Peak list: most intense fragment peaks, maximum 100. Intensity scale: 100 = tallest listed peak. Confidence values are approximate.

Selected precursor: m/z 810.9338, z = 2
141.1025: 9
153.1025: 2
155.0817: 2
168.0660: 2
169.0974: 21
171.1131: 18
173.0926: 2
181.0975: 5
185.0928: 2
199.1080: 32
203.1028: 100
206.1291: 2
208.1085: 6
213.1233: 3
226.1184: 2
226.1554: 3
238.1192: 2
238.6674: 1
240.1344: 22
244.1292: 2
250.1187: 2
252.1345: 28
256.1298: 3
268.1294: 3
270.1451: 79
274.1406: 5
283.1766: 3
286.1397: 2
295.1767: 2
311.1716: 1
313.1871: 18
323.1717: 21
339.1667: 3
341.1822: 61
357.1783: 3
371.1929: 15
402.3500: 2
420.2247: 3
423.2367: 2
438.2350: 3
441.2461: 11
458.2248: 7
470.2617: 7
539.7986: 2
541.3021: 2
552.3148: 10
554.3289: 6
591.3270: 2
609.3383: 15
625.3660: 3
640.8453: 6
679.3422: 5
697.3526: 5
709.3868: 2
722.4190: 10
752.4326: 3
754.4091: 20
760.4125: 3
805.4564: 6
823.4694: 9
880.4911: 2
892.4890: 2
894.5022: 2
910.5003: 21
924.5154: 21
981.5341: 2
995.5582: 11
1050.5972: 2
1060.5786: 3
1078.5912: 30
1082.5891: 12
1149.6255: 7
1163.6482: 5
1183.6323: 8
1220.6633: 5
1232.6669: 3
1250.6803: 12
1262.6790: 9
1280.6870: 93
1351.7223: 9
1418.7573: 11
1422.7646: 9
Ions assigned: y2 (203.1028), y3 (274.1406), y4 (371.1929), y5 (458.2248), y8 (754.4091), y10 (924.5154), y11 (995.5582), y12 (1082.5891), y13 (1183.6323), y14 (1280.6870), y14++ (640.8453), y15 (1351.7223), y16 (1422.7646), y17++ (760.4125), b2 (199.1080), b3 (270.1451), b4 (341.1822), b5 (438.2350), b8 (697.3526), b13 (1163.6482), b14 (1250.6803), b16 (1418.7573), y2-H2O (185.0928), y3-H2O (256.1298), y14-H2O (1262.6790), b2-H2O (181.0975), b3-H2O (252.1345), b4-H2O (323.1717), b5-H2O (420.2247), b8-H2O (679.3422), b14-H2O (1232.6669), a2 (171.1131), a4 (313.1871), int. PA-CO (141.1025), int. GP (155.0817), int. PA (169.0974), int. PK (226.1554), int. PAA (240.1344), int. PTS-H2O (268.1294), int. GPK (283.1766), int. PTS (286.1397), int. APTS (357.1783), int. PTSAL (470.2617), int. PKASPA (552.3148)
Peptide matches: {"TPAAPTSALGPKASPAPS": "99%"}
Mods: none
Formula: C71H117N19O24
Theoretical neutral mass: 1619.8519 Da
Intensity explained: 80%
Protein: CCR4-NOT transcription complex subunit 3 (Cnot3, Q8K0V4)
Protein positions: 345-362
Protein's organism: Mus musculus
Stretches of unproven order: L9-G10, P11-A13, P17-S18

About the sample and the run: Digestion protocol: none (no protease). MS used: Q Exactive.